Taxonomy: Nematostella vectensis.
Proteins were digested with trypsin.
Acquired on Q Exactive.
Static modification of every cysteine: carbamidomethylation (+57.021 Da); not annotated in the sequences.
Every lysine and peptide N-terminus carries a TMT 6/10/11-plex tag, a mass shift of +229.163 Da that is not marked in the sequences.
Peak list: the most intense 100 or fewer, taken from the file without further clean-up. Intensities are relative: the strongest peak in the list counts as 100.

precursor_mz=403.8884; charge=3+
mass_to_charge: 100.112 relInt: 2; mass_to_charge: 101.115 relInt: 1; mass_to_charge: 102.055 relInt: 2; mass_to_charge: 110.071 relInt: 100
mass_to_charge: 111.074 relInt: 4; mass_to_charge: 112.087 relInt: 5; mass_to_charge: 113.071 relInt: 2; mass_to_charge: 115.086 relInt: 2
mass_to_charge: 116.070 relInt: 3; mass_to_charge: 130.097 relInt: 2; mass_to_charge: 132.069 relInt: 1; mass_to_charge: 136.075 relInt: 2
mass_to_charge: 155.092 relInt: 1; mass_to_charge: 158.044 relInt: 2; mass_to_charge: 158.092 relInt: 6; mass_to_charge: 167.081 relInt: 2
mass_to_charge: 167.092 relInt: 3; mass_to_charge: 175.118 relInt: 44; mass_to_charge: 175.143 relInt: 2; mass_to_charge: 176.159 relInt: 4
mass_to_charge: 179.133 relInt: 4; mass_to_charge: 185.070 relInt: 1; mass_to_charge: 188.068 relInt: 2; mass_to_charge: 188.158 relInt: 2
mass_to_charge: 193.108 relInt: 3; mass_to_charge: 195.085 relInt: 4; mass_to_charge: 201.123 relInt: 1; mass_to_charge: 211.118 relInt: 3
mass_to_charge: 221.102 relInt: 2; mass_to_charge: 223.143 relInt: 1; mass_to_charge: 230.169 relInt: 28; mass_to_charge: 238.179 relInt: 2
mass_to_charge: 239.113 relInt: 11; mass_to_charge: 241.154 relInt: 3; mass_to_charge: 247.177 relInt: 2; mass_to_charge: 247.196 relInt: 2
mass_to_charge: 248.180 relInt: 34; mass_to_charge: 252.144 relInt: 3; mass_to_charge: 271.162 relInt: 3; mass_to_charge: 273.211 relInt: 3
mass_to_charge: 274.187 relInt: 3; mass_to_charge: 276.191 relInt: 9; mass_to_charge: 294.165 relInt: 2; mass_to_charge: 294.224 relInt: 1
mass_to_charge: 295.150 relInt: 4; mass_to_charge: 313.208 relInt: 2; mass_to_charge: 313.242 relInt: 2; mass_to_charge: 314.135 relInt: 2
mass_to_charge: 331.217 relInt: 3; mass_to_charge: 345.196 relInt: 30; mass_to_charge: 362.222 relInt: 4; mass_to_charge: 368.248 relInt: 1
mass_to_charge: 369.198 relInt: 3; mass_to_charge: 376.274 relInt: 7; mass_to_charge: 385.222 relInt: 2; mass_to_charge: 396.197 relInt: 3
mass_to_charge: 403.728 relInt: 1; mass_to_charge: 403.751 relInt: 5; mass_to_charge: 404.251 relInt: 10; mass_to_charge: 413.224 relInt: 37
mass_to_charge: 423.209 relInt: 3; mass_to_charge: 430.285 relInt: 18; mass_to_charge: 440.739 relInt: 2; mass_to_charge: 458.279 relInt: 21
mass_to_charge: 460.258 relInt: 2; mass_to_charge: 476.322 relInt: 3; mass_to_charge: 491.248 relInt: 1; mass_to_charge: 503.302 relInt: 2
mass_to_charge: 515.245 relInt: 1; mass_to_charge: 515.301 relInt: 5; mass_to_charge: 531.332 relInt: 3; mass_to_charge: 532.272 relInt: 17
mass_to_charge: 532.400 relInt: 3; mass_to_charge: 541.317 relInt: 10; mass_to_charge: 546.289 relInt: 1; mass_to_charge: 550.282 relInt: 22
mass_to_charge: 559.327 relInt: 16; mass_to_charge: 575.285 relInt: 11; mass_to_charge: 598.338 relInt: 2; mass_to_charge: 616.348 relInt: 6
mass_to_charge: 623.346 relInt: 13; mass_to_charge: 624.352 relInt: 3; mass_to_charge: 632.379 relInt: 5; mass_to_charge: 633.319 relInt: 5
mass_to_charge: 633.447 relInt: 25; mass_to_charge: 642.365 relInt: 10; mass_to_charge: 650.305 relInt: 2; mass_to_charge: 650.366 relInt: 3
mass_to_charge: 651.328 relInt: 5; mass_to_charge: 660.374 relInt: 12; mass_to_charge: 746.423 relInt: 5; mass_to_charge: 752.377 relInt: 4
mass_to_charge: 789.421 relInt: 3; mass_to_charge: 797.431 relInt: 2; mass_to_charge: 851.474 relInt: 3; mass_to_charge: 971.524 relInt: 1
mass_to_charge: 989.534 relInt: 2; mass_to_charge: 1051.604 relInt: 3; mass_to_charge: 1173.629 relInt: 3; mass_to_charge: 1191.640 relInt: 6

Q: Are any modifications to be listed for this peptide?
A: No, none to report.

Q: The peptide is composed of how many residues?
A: Length: 8 residues.

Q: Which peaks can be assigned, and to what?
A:
ion	m/z
imm(H)	110.071
imm(H) isotope	111.074
imm(R-NH3)	112.087
y1-NH3	158.092
y1	175.118
internal TH-CO	211.118
internal TH-H2O	221.102
tag ion	230.169
internal TH	239.113
y2-H2O	294.165
y2-NH3	295.150
b1	345.196
y3-NH3	396.197
y3	413.224
a2	430.285
b6-H2O(2+)	440.739
b2	458.279
a3	531.332
y4-H2O	532.272
b3-H2O	541.317
y4	550.282
b3	559.327
a4	632.379
y5-H2O	633.319
b4-H2O	642.365
y5	651.328
b4	660.374
y6	752.377
b5	797.431

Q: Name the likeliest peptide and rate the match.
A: DITTHTHR
Match confidence: firm, 99%

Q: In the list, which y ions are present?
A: y1, y3, y4, y5 and y6.

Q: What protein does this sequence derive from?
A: ATP-dependent RNA helicase DDX42 (NEMVEDRAFT_v1g97621, A7RY08), residues 431 to 438.

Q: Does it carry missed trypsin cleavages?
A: The peptide contains none.

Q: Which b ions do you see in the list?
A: b1, b2, b3, b4 and b5.